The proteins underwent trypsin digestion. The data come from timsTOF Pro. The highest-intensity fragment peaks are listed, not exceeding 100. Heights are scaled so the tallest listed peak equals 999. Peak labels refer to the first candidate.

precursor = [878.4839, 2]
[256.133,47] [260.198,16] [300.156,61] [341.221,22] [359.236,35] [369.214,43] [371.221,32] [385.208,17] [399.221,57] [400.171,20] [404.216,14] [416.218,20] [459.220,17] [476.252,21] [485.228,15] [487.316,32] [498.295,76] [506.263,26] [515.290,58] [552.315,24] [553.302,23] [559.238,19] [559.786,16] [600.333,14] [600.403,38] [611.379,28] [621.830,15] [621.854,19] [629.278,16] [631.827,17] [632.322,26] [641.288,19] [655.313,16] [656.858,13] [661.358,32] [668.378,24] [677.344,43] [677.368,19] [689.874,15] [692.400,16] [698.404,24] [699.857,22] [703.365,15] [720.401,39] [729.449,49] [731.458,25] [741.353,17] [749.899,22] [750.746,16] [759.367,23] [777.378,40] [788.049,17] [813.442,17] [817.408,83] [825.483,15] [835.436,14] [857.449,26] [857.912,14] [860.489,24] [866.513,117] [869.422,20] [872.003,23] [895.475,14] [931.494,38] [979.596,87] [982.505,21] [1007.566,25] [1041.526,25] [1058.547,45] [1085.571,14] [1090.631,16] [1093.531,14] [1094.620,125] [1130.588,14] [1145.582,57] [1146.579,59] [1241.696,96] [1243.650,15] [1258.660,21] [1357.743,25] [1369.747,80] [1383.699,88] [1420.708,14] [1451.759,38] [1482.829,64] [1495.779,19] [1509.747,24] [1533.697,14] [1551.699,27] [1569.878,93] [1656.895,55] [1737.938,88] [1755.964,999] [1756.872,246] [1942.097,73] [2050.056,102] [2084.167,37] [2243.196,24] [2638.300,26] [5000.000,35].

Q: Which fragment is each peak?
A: 260.20 is y2; 487.32 is y4; 600.40 is y5; 729.45 is y6; 866.51 is y7; 979.60 is y8; 1094.62 is y9; 1241.70 is y10; 1369.75 is y11; 1482.83 is y12; 1569.88 is y13; 1656.90 is y14; 515.29 is b5; 777.38 is b7; 1383.70 is b12; 256.13 is b3-18; 369.21 is b4-18; 759.37 is b7-18; 1755.96 is parent; 341.22 is internal LNL; 476.25 is internal SLQF

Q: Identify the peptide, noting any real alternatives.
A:
#1 VSSLQFDIHELNLIK | secure

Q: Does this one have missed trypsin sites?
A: Missed cleavages: none.